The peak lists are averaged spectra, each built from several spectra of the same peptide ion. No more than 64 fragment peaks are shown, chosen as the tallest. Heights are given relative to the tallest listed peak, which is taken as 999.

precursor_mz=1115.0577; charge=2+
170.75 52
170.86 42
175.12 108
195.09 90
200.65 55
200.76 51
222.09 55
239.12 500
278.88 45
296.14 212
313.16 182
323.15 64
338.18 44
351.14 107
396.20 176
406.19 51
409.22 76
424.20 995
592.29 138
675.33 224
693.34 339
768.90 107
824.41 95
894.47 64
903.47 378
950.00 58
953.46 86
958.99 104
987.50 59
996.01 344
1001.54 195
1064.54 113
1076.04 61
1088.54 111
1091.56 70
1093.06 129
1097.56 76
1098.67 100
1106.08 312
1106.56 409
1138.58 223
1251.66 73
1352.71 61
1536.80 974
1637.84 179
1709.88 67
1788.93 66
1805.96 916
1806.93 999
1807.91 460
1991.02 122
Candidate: THGQPATPSTIGKEMANVAYR, probability 99%
Modified residues: none | Monoisotopic mass: 2228.1008 Da | Cleavages seen: 14 of 20 | Protein match: Adenylosuccinate lyase (purB, P0AB89) | Position in protein: 170-190 | Protein's organism: Escherichia coli
Ion assignments:
| m/z | ion |
|---|---|
| 175.12 | y1+ |
| 195.09 | internal HG |
| 239.12 | b2+ |
| 296.14 | b3+ |
| 323.15 | internal HGQ |
| 338.18 | y2+ |
| 396.20 | a4+ |
| 406.19 | b4-H2O+ |
| 409.22 | y3+ |
| 424.20 | b4+ |
| 592.29 | b6+ |
| 675.33 | b7-H2O+ |
| 693.34 | b7+ |
| 824.41 | y7+ |
| 894.47 | y17-H2O++ |
| 903.47 | y17++ |
| 953.46 | y8+ |
| 958.99 | y18-NH3++ |
| 987.50 | y19-NH3++ |
| 996.01 | y19++ |
| 1064.54 | y20++ |
| 1091.56 | b11+ |
| 1106.56 | parent-NH3++ |
| 1138.58 | y10+ |
| 1251.66 | y11+ |
| 1352.71 | y12+ |
| 1637.84 | y15+ |
| 1991.02 | y19+ |

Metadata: Sample from Escherichia coli. Fragmentation type: HCD.